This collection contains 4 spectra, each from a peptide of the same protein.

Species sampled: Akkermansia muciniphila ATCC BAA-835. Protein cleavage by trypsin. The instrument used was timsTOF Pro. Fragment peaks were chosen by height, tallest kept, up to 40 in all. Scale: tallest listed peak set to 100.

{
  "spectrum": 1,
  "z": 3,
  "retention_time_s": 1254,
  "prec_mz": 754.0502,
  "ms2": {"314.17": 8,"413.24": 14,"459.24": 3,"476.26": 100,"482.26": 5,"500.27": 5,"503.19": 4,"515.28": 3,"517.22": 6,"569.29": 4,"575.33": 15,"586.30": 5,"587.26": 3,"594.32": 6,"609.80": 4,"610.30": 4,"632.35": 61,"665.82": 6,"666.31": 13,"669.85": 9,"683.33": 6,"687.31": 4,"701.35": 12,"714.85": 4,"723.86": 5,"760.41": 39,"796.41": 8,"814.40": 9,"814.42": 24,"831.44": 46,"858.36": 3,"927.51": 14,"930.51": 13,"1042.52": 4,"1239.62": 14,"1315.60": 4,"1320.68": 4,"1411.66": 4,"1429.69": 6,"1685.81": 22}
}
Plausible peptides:
1. LAEVSSNIIDQC(cam)VAQGVPFGR [99%]
Fragment assignments: 314.17 -> b3, 413.24 -> b4, 459.24 -> y4-NH3, 476.26 -> y4, 482.26 -> b5-H2O, 500.27 -> b5, 503.19 -> internal DQC(cam)V, 569.29 -> b6-H2O, 575.33 -> y5, 609.80 -> y11++, 610.30 -> y11++ isotope, 632.35 -> y6, 683.33 -> b7-H2O, 701.35 -> b7, 714.85 -> y13-H2O++, 723.86 -> y13++, 760.41 -> y7, 814.42 -> b8, 831.44 -> y8, 927.51 -> b9, 930.51 -> y9, 1429.69 -> b13, 1685.81 -> b16

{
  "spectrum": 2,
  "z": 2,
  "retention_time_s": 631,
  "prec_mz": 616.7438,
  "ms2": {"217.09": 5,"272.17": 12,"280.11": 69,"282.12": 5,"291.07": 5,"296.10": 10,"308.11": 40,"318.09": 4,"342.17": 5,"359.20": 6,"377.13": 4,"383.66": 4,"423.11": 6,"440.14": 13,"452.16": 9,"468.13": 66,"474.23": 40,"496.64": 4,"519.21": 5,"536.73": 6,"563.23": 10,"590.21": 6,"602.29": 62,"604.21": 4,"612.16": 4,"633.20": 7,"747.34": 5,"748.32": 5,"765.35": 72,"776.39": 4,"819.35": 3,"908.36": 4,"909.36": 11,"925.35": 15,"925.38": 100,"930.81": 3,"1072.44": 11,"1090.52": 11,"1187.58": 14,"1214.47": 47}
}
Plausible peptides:
1. C(cam)FC(cam)YQDSPR [99%]
Fragment assignments: 272.17 -> y2, 280.11 -> a2, 308.11 -> b2, 342.17 -> y3-NH3, 359.20 -> y3, 440.14 -> a3, 468.13 -> b3, 474.23 -> y4, 536.73 -> y8++, 602.29 -> y5, 747.34 -> y6-H2O, 748.32 -> y6-NH3, 765.35 -> y6, 908.36 -> y7-NH3, 925.38 -> y7, 1072.44 -> y8

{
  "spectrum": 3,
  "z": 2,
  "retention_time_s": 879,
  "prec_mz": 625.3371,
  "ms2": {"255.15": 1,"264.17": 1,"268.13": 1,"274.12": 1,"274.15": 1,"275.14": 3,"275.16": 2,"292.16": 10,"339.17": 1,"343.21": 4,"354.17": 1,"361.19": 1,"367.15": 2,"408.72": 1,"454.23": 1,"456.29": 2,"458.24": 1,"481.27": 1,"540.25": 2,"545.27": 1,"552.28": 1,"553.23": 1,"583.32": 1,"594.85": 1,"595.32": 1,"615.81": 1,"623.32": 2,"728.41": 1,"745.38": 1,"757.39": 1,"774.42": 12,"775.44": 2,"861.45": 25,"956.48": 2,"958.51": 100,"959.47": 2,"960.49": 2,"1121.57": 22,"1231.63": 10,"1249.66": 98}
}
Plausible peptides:
1. KYPSFGNLAPR [99%]
Fragment assignments: 255.15 -> y2-NH3, 264.17 -> a2, 274.15 -> b2-H2O, 275.14 -> b2-NH3, 292.16 -> b2, 343.21 -> y3, 456.29 -> y4, 458.24 -> b4-H2O, 552.28 -> y10-H2O++, 595.32 -> a5, 623.32 -> b5, 757.39 -> y7-NH3, 774.42 -> y7, 861.45 -> y8, 958.51 -> y9, 960.49 -> b9-H2O, 1121.57 -> y10, 1249.66 -> prec

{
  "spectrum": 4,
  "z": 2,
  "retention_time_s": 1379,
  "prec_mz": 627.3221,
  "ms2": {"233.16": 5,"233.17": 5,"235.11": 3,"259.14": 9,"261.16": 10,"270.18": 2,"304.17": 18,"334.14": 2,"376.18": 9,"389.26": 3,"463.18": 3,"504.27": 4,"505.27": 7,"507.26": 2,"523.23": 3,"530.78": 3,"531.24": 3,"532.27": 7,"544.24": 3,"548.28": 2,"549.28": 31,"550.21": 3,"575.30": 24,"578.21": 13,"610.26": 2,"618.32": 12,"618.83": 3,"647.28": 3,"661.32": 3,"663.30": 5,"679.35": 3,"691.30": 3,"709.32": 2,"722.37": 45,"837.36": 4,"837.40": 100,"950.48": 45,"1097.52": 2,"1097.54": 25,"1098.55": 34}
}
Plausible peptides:
1. GVFLDFADEIK [99%]
Fragment assignments: 261.16 -> internal FL, 304.17 -> b3, 334.14 -> internal DFA, 376.18 -> internal FLD, 463.18 -> internal FADE, 504.27 -> y4, 532.27 -> b5, 549.28 -> y9++, 575.30 -> y5, 618.32 -> prec-H2O++, 679.35 -> b6, 722.37 -> y6, 837.40 -> y7, 950.48 -> y8, 1097.54 -> y9, 1098.55 -> y9 isotope

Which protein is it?
succinate dehydrogenase (Amuc_0985, B2UQS9).

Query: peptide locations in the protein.
CFCYQDSPR (69-77), LAEVSSNIIDQCVAQGVPFGR (124-144), KYPSFGNLAPR (335-345), GVFLDFADEIK (368-378).

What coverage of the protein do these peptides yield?
Sequence coverage is 8% (52 of 652 residues).